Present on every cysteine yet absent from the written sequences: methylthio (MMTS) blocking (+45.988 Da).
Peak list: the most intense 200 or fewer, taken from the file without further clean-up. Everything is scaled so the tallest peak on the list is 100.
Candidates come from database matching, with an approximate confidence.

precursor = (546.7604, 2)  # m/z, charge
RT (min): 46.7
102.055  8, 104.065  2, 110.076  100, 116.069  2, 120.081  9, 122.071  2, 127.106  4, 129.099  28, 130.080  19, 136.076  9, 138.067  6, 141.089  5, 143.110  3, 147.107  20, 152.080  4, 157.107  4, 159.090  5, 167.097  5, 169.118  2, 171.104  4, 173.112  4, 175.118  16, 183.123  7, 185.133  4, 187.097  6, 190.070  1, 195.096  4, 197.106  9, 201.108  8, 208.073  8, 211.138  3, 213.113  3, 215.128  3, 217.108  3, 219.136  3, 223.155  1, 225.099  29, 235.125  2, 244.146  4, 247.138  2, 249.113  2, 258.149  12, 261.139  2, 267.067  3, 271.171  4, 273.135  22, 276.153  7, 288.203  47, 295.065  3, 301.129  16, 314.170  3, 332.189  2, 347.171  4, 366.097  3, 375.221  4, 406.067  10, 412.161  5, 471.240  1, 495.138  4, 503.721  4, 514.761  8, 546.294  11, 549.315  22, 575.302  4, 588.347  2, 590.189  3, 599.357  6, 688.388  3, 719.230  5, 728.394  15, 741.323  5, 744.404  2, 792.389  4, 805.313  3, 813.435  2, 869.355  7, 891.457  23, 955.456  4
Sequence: HYEM[Oxidation]LDLR
P(correct): 98%
Next best: none found
Elemental formula: C47H73N13O15S | Error: -0.7 ppm | Matched intensity: 29% | Bond coverage: 4 of 7 | Neutral mass: 1091.506 Da | Residues the ladder does not order: E3-D6
Assigned peaks:
m/z 102.055: imm. E
m/z 136.076: imm. Y
m/z 157.107: y1-H2O
m/z 175.118: y1
m/z 273.135: a2
m/z 288.203: y2
m/z 301.129: b2
m/z 412.161: b3-H2O
m/z 514.761: parent-CH4SO²⁺
m/z 728.394: y6-CH4SO
m/z 741.323: b6-CH4SO
m/z 792.389: y6
m/z 805.313: b6
m/z 891.457: y7-CH4SO
m/z 955.456: y7

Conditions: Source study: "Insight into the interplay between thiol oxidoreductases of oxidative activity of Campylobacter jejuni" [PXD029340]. Material from Campylobacter jejuni subsp. jejuni 81116 was analysed. Experimental condition: strain: 81116; genome: CP000814; material: cells; extract: periplasmic proteins (osmotic shock, TCA precipitation); medium: BHI with 5% fetal bovine serum; time: 16-18 h; setting: microaerobic, 37 °C. Proteins were digested with trypsin. The peptides were measured on Q Exactive.